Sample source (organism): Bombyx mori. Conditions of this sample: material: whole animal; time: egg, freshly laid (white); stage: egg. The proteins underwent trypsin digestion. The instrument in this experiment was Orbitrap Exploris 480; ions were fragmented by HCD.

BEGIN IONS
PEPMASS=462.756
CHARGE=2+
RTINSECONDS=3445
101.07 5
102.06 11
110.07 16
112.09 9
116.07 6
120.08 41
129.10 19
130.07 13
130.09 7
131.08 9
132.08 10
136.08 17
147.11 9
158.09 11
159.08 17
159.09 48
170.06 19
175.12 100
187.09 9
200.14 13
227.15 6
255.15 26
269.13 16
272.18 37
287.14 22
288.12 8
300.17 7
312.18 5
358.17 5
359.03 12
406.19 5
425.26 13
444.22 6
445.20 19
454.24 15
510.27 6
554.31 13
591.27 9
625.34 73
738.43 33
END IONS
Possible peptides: {"WLAELHR": "high, 99%"}
Modifications: none | Elemental formula: C43H65N13O10 | Matched intensity: 54% | Cleavages seen: 6 of 6 | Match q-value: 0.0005 | Observed mass: 923.497 Da | Residues the ladder does not order: none
Fragment assignments: 175.12 -> y1 | 625.34 -> y5 | 159.09 -> imm W | 272.18 -> a2 | 738.43 -> y6 | 110.07 -> imm H | 454.24 -> parent-NH3 2+ | 554.31 -> y4 | 425.26 -> y3 | 158.09 -> y1-NH3 | 102.06 -> imm E | 112.09 -> imm R-NH3 | 300.17 -> b2 | 312.18 -> y2